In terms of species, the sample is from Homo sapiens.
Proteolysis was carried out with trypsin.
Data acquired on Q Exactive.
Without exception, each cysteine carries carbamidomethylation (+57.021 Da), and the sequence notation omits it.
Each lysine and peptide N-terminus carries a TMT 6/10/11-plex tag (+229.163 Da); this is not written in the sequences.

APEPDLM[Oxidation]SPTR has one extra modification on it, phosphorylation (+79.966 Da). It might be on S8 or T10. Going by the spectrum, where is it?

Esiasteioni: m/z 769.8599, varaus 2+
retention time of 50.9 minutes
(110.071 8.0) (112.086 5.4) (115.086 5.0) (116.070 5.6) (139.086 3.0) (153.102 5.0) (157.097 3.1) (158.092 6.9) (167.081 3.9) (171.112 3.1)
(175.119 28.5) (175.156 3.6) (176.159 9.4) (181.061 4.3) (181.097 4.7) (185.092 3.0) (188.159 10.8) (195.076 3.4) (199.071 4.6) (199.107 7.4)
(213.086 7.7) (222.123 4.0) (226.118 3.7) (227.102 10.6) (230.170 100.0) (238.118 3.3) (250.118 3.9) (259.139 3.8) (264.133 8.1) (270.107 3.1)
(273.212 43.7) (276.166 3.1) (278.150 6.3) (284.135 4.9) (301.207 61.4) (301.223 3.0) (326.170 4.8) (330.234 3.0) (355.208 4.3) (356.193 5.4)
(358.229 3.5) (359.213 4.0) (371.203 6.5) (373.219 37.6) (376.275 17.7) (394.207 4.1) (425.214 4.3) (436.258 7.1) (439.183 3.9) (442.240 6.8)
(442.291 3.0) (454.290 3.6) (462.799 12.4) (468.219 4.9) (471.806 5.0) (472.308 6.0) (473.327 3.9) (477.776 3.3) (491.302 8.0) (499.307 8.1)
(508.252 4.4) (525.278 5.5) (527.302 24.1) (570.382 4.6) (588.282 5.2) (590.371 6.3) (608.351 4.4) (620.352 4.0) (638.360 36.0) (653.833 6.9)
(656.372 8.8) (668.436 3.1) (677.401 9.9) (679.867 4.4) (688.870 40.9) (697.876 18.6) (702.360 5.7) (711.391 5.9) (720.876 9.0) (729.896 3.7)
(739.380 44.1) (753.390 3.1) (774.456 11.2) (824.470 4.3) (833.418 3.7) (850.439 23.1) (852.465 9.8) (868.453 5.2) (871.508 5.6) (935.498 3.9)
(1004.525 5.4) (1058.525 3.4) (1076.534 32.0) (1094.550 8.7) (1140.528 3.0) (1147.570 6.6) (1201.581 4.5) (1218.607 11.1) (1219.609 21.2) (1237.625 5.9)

The peptide is APEPDLM[Oxidation]S[Phospho]PTR, with the modification on S8. Evidence: y2 at 276.166 and y3 at 373.219. Fits S8. Does not fit T10.

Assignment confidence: 0.99
Annotated peaks: 112.086 = immonium R-NH3, 158.092 = y1-NH3, 175.119 = y1, 230.170 = whole tag, 259.139 = y2-NH3, 273.212 = a1, 276.166 = y2, 301.207 = b1, 326.170 = int PDL, 355.208 = y3-H2O, 356.193 = y3-NH3, 373.219 = y3, 439.183 = int PEPD, 442.240 = y4-H3PO4, 499.307 = a3, 527.302 = b3, 702.360 = y6-H3PO4, 711.391 = a5, 720.876 = prec-H3PO4++, 739.380 = b5, 824.470 = a6, 852.465 = b6, 935.498 = b7-CH4SO, 1140.528 = y10-H3PO4